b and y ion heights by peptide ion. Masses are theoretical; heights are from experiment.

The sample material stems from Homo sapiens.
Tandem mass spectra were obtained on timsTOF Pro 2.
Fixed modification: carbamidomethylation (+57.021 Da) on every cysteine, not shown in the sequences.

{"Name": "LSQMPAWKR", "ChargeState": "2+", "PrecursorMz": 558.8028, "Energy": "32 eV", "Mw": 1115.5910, "peaks": [[303.2139, 8, "y2+"], [329.1819, 10, "b3+"], [460.2224, 17, "b4+"], [489.2932, 7, "y3+"], [560.3303, 7, "y4+"], [628.3123, 4, "b6+"], [657.3831, 100, "y5+"], [788.4236, 18, "y6+"], [814.3916, 9, "b7+"], [916.4822, 20, "y7+"], [1003.5142, 19, "y8+"]]}

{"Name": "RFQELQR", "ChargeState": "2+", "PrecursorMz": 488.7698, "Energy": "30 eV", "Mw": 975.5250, "peaks": [[303.1775, 79, "y2+"], [304.1768, 39, "b2+"], [416.2616, 67, "y3+"], [432.2354, 22, "b3+"], [561.2780, 100, "b4+"], [673.3628, 15, "y5+"], [674.3621, 93, "b5+"], [802.4206, 55, "b6+"], [820.4312, 38, "y6+"]]}

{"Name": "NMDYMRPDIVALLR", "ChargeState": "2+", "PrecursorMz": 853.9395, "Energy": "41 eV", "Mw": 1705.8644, "peaks": [[246.0907, 42, "b2+"], [361.1176, 64, "b3+"], [401.2871, 67, "y3+"], [571.3926, 44, "y5+"], [684.4767, 42, "y6+"], [811.3226, 18, "b6+"], [896.5564, 100, "y8+"], [1023.4023, 42, "b8+"], [1136.4863, 15, "b9+"], [1306.5918, 18, "b11+"], [1419.6759, 38, "b12+"], [1532.7600, 67, "b13+"]]}

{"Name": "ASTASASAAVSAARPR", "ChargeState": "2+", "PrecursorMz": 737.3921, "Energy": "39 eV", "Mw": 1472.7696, "peaks": [[260.1241, 95, "b3+"], [418.1932, 63, "b5+"], [657.3791, 29, "y6+"], [827.4846, 58, "y8+"], [898.5217, 55, "y9+"], [985.5538, 32, "y10+"], [1056.5908, 100, "y11+"], [1143.6229, 100, "y12+"]]}

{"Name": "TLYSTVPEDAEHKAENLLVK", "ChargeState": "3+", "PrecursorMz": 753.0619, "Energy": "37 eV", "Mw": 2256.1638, "peaks": [[246.1812, 71, "y2+"], [359.2653, 66, "y3+"], [378.2024, 69, "b3+"], [526.3166, 88, "y9++"], [590.8379, 50, "y10++"], [626.3564, 60, "y11++"], [683.8699, 50, "y12++"], [786.4720, 45, "y7+"], [796.9175, 100, "y14++"], [896.9756, 85, "y16++"], [940.4916, 50, "y17++"], [1022.0233, 65, "y18++"], [1051.6259, 28, "y9+"], [1592.8279, 10, "y14+"]]}

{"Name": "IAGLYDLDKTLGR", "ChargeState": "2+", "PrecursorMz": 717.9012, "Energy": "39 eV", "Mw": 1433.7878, "peaks": [[446.2722, 86, "y4+"], [574.3671, 58, "y5+"], [689.3940, 18, "y6+"], [802.4781, 81, "y7+"], [917.5051, 79, "y8+"], [1080.5684, 100, "y9+"], [1250.6740, 37, "y11+"], [1321.7111, 37, "y12+"]]}

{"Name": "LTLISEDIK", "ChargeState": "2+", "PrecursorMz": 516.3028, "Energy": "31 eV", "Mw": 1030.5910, "peaks": [[215.1390, 64, "b2+"], [260.1969, 50, "y2+"], [375.2238, 82, "y3+"], [504.2664, 28, "y4+"], [591.2985, 100, "y5+"], [704.3825, 99, "y6+"], [817.4666, 93, "y7+"], [918.5142, 92, "y8+"]]}

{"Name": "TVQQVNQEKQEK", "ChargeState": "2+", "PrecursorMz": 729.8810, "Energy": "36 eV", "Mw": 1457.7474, "peaks": [[201.1234, 69, "b2+"], [276.1554, 64, "y2+"], [329.1819, 100, "b3+"], [404.2140, 79, "y3+"], [457.2405, 41, "b4+"], [532.3090, 34, "y4+"], [556.3090, 30, "b5+"], [661.3515, 58, "y5+"], [670.3519, 29, "b6+"], [789.4101, 71, "y6+"], [903.4531, 67, "y7+"], [927.4531, 64, "b8+"], [1002.5214, 48, "y8+"], [1130.5801, 34, "y9+"], [1183.6066, 14, "b10+"], [1258.6385, 18, "y10+"]]}

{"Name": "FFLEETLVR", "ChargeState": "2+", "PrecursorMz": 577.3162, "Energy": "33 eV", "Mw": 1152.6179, "peaks": [[295.1441, 54, "b2+"], [488.3191, 100, "y4+"], [537.2708, 14, "b4+"], [617.3617, 51, "y5+"], [746.4043, 14, "y6+"], [859.4883, 41, "y7+"], [1006.5568, 54, "y8+"]]}

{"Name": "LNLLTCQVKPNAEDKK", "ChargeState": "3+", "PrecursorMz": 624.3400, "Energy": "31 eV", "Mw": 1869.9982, "peaks": [[228.1343, 32, "b2+"], [275.2078, 24, "y2+"], [341.2183, 46, "b3+"], [390.2347, 15, "y3+"], [590.3144, 7, "y5+"], [658.8350, 16, "y11++"], [704.3574, 8, "y6+"], [709.3588, 100, "y12++"], [715.3807, 32, "b6+"], [741.3927, 31, "b13++"], [765.9009, 56, "y13++"], [801.4101, 40, "y7+"], [822.4429, 39, "y14++"], [879.4644, 75, "y15++"], [929.5051, 18, "y8+"], [1028.5735, 8, "y9+"], [1316.6627, 15, "y11+"], [1417.7104, 18, "y12+"]]}